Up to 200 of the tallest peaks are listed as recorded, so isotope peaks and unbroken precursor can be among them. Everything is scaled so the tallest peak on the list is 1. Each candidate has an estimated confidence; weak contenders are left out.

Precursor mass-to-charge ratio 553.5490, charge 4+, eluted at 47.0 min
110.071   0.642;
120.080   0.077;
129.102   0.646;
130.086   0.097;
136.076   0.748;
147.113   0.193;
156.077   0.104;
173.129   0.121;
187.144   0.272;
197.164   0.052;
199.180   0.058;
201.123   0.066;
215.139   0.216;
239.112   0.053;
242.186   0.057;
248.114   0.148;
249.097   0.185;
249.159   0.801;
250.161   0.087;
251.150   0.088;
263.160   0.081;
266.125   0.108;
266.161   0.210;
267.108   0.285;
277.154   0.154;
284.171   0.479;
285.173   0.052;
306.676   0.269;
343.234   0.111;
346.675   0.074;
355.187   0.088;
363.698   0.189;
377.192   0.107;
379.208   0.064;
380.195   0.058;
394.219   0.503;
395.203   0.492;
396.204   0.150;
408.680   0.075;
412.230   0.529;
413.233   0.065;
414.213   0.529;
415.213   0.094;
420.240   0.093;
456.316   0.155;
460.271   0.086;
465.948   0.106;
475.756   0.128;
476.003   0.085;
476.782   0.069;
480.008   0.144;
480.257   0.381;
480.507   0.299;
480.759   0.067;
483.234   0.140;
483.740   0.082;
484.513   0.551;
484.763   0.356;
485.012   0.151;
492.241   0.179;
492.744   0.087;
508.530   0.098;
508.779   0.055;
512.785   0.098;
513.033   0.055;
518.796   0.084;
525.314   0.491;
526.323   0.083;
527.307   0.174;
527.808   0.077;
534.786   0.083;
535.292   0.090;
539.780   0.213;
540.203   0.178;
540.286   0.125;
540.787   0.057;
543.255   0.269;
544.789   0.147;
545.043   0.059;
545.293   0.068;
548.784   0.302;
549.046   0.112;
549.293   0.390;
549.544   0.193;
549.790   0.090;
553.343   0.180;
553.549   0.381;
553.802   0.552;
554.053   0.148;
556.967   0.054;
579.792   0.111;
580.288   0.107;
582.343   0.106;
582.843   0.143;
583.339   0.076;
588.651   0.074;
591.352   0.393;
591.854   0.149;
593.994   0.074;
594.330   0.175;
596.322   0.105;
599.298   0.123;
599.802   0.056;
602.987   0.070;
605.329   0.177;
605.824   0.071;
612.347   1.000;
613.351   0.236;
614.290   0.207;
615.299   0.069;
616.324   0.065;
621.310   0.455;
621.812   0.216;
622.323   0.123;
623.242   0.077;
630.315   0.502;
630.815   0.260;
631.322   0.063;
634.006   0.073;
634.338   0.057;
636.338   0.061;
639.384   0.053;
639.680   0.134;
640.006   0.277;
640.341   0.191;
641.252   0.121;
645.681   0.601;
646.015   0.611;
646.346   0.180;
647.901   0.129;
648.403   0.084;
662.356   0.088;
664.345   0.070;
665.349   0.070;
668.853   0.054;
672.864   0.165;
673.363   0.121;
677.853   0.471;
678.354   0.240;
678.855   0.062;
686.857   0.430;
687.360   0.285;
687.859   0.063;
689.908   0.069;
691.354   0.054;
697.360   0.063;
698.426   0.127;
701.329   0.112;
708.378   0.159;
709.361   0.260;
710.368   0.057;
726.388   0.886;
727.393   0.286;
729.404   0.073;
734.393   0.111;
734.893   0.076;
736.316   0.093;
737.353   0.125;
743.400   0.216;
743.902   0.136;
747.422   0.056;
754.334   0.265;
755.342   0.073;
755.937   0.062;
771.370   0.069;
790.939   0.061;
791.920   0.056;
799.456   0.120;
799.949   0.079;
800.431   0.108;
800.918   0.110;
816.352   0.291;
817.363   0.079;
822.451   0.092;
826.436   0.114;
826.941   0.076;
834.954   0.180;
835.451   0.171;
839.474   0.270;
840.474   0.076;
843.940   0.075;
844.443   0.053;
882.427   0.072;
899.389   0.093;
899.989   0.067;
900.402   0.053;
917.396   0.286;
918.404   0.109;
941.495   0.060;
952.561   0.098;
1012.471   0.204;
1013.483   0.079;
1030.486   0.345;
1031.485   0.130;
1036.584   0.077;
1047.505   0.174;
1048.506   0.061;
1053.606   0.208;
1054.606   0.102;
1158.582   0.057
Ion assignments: 612.347 (y5), 726.388 (y6), 249.159 (a2), 136.076 (imm Y), 129.102 (y1-H2O), 110.071 (imm H), 646.015 (y17(3+) iso1), 645.681 (y17(3+)), 553.802 (parent(4+) iso1), 484.513 (y17(4+)), 412.230 (y3), 414.213 (b3), 394.219 (y3-H2O), 630.315 (b11(2+)), 395.203 (y3-NH3), 525.314 (y4), 284.171 (y2), 677.853 (b12-H2O(2+)), 621.310 (b11-H2O(2+)), 686.857 (b12(2+)), 591.352 (y10(2+)), 549.293 (parent-NH3(4+)), 553.549 (parent(4+)), 484.763 (y17(4+) iso1), 1030.486 (b9), 816.352 (b7), 917.396 (b8), 727.393 (y6 iso1), 267.108 (int(HE)), 687.360 (b12(2+) iso1), 187.144 (int(TL-CO)), 839.474 (y7), 543.255 (b4), 306.676 (y5(2+)), 630.815 (b11(2+) iso1), 709.361 (y6-NH3), 678.354 (b12-H2O(2+) iso1), 613.351 (y5 iso1), 743.400 (b13(2+)), 215.139 (int(TL)), 621.812 (b11-H2O(2+) iso1), 266.161 (y2-H2O), 1053.606 (y9), 614.290 (b5), 1012.471 (b9-H2O), 147.113 (y1), 549.544 (parent-NH3(4+) iso1), 363.698 (y6(2+)), 249.097 (int(HE-H2O)), 646.346 (y17(3+) iso2), 594.330 (y5-H2O), 527.307 (y9(2+)), 708.378 (y6-H2O), 456.316 (int(LKTL)), 277.154 (b2), 485.012 (y17(4+) iso2), 396.204 (y3-NH3 iso1), 591.854 (y10(2+) iso1), 554.053 (parent(4+) iso2), 582.843 (y10-NH3(2+)), 743.902 (b13(2+) iso1), 1031.485 (b9 iso1), 647.901 (y11(2+)), 698.426 (y12(2+)), 173.129 (int(SI-CO)), 799.456 (y14(2+)), 701.329 (b6), 549.046 (parent-H2O(4+)), 343.234 (int(TLK)), 734.393 (b13-H2O(2+)), 579.792 (b10(2+)), 918.404 (b8 iso1), 266.125 (int(QH)), 580.288 (b10(2+) iso1), 465.948 (y12(3+)), 582.343 (y10-H2O(2+)), 1054.606 (y9 iso1), 512.785 (y18(4+)), 952.561 (y8), 130.086 (y1-NH3), 415.213 (b3 iso1), 420.240 (y7(2+)), 899.389 (b8-H2O), 822.451 (y7-NH3), 549.790 (parent-NH3(4+) iso2), 251.150 (int(LH)), 355.187 (y6-NH3(2+)), 250.161 (a2 iso1), 648.403 (y11(2+) iso1), 518.796 (y9-NH3(2+)), 526.323 (y4 iso1), 263.160 (y4(2+)), 1013.483 (b9-H2O iso1), 1036.584 (y9-NH3), 527.808 (y9(2+) iso1), 734.893 (b13-H2O(2+) iso1), 583.339 (y10-NH3(2+) iso1), 840.474 (y7 iso1), 408.680 (b7(2+)), 843.940 (b15(2+)), 476.782 (y8(2+)), 615.299 (b5 iso1), 689.908 (y12-NH3(2+)), 201.123 (int(SI)), 413.233 (y3 iso1), 379.208 (int(IQH)), 631.322 (b11(2+) iso2), 687.859 (b12(2+) iso2), 678.855 (b12-H2O(2+) iso2), 755.937 (y13(2+)), 790.939 (y14-NH3(2+)), 380.195 (int(LHE)), 1158.582 (b10), 242.186 (int(LK)), 710.368 (y6-NH3 iso1), 747.422 (y13-NH3(2+)), 513.033 (y18(4+) iso1), 239.112 (int(HE-CO)), 639.384 (y11-NH3(2+)), 844.443 (b15(2+) iso1), 285.173 (y2 iso1)
Sequence: YLHEASDTLKTLLNSIQHK 0.99
Modifications: none; Formula: C98H159N27O31; Mass error: -1.2 ppm; Backbone bonds with an ion: 18 of 18

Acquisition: The sample: run type: standard. The peptide ions were fragmented by HCD. Material: synthetic peptides.